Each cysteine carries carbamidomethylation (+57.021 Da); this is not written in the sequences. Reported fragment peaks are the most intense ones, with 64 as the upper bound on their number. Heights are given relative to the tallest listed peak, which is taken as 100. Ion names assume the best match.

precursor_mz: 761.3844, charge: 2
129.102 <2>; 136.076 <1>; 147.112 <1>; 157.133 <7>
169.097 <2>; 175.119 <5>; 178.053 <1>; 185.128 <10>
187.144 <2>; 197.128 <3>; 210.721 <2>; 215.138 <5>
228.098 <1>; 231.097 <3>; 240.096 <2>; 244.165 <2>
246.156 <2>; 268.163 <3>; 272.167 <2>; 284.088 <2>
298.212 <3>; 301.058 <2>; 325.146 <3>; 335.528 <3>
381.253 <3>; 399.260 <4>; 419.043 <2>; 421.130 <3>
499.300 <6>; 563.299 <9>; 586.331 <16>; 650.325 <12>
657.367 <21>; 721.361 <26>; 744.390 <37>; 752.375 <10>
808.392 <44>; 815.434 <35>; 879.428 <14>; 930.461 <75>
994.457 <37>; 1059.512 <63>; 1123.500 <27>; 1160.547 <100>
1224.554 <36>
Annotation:
m/z 175.119: y1 +R
m/z 246.156: y2 +A
m/z 563.299: y5 +GM[+15.9949]I
m/z 650.325: y6 +S
m/z 721.361: y7 +A
m/z 808.392: y8 +S
m/z 879.428: y9 +A
m/z 994.457: y10 +D
m/z 1123.500: y11 +E
m/z 1224.554: y12 +T
m/z 185.128: b2 +AI
m/z 298.212: b3 +L
m/z 399.260: b4 +T
m/z 499.300: y5-CH4SO
m/z 586.331: y6-CH4SO
m/z 657.367: y7-CH4SO
m/z 815.434: y9-CH4SO
m/z 930.461: y10-CH4SO
m/z 1160.547: y12-CH4SO
m/z 381.253: b4-H2O
m/z 157.133: a2
m/z 752.375: precursor-H2O²⁺
Top candidate: AILTEDASASGM[+15.9949]IAR (99%)
Calculated monoisotopic mass: 1520.7505 Da; Precursor error: +2.5 ppm; Cleavages seen: 11 of 14; From protein: NAD(P)-binding domain-containing protein (CHLRE_06g300700v5, A0A2K3DR14); Residues: 217-231; Species: Chlamydomonas reinhardtii; Observed mass: 1520.754 Da; Order not shown by the fragments: A1-I2, G11-I13

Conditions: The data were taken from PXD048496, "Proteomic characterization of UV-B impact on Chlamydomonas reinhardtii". The sample originates from Chlamydomonas reinhardtii. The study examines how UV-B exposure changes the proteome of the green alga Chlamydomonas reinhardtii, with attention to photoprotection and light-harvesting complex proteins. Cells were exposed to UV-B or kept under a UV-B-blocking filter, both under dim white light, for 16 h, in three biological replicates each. Experimental condition: material: cells, membrane-enriched pellet; treatment: UV-B; time: 16 h; medium: High Salt Medium. The protein sample was treated with trypsin for digestion. Analysis was carried out on Q Exactive HF.